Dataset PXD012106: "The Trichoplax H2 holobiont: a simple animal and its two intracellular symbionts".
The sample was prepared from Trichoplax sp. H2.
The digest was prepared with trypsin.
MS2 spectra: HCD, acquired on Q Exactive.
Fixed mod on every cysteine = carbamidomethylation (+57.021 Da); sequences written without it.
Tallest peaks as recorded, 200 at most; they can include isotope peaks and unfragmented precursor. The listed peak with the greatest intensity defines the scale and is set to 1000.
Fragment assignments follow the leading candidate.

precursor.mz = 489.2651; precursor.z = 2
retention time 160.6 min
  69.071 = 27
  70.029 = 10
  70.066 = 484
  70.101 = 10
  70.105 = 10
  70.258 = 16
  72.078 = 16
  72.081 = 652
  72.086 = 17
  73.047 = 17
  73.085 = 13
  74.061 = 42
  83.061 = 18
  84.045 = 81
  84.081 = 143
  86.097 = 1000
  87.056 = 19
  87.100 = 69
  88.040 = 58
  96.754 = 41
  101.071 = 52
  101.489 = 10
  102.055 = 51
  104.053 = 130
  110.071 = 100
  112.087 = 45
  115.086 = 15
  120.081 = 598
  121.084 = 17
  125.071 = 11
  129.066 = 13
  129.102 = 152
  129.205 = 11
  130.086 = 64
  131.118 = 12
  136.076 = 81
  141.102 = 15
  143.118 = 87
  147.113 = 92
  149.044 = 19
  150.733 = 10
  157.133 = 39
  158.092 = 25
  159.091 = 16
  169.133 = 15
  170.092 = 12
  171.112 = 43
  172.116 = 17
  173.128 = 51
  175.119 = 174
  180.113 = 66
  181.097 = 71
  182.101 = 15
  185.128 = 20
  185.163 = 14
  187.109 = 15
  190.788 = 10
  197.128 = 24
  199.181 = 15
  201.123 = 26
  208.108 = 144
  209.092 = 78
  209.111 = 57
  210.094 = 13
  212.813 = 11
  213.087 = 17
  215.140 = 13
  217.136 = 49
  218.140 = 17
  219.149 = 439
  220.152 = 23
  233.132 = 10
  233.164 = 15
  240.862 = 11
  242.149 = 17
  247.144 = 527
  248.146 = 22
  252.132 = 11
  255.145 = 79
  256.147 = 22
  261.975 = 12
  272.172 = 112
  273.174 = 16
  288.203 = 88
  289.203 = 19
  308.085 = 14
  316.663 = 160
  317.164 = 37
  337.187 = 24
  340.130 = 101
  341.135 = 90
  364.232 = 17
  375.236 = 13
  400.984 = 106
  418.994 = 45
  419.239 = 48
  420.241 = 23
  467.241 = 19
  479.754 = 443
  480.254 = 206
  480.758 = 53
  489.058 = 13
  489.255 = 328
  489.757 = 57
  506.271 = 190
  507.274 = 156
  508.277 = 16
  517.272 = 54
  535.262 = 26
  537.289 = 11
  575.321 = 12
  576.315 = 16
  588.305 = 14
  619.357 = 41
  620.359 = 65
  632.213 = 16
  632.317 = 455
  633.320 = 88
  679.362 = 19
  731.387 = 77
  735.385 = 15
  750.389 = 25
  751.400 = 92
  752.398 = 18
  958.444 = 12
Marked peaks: imm(P) = 70.07 | imm(V) = 72.08 | imm(V) isotope = 73.09 | imm(L/I) = 86.10 | imm(L/I) isotope = 87.10 | imm(R-NH3) = 112.09 | imm(F) = 120.08 | imm(F) isotope = 121.08 | y1-NH3 = 158.09 | int(VP-CO) = 169.13 | int(LS-CO) = 173.13 | y1 = 175.12 | int(VP) = 197.13 | int(LS) = 201.12 | a2 = 219.15 | a2 isotope = 220.15 | b2 = 247.14 | b2 isotope = 248.15 | y5++ = 316.66 | y5++ isotope = 317.16 | y3 = 375.24 | y4 = 535.26 | y5 = 632.32 | y5 isotope = 633.32 | y6 = 731.39
Candidates:
* VFVPCLSR 95%
Modified residues: only the fixed ones
Elemental formula: C44H72N12O11S
Monoisotopic mass: 976.5164 Da
Precursor mass error: -0.8 ppm
Bonds covered: 5 of 7
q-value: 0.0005
Protein match: TIR domain-containing protein (TRIADDRAFT_62327, B3SDH1)
Precursor neutral mass: 976.516 Da